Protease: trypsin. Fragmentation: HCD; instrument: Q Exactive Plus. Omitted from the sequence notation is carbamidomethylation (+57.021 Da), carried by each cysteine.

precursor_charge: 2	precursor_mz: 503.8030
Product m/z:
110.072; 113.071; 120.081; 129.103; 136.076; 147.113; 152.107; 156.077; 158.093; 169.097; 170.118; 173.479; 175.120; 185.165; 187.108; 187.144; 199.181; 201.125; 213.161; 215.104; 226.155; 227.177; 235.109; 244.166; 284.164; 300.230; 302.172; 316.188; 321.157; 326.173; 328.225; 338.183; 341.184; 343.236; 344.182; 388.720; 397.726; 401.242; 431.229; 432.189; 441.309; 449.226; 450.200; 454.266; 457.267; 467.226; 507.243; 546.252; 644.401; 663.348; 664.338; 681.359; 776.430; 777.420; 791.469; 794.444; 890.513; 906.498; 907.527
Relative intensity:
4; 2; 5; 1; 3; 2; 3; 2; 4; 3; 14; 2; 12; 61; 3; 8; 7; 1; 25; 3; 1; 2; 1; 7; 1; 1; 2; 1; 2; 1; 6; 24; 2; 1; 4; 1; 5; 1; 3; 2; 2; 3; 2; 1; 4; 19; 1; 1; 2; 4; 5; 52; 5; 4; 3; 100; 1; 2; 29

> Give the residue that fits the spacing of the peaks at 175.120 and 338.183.
Gap: 163.063 | Match: tyrosine (Y) | Residue mass: 163.063

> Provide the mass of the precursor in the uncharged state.
Taking the proton mass 1.00728 off the m/z and then multiplying by 2 gives 1005.591 Da.

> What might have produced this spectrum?
VLLK[hydroxyisobutyryl]EYR
Certainty: probable, 90%

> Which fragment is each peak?
175.12 y1, 338.18 y2, 467.23 y3, 681.36 y4, 341.18 y4²⁺, 794.44 y5, 397.73 y5²⁺, 907.53 y6, 454.27 y6²⁺, 213.16 b2, 158.09 y1-NH3, 321.16 y2-NH3, 450.20 y3-NH3, 663.35 y4-H2O, 664.34 y4-NH3, 776.43 y5-H2O, 777.42 y5-NH3, 388.72 y5-H2O²⁺, 185.17 a2, 199.18 int(LL-CO), 227.18 int(LL), 300.23 int(LK[hydroxyisobutyryl]-CO), 316.19 int(K[hydroxyisobutyryl]E-CO), 326.17 int(K[hydroxyisobutyryl]E-H2O), 328.23 int(LK[hydroxyisobutyryl]), 344.18 int(K[hydroxyisobutyryl]E), 441.31 int(LLK[hydroxyisobutyryl]), 457.27 int(LK[hydroxyisobutyryl]E), 507.24 int(K[hydroxyisobutyryl]EY), 136.08 imm Y

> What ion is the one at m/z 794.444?
That peak, m/z 794.444, is y5: the last 5 residues (LKEYR), charge 1+.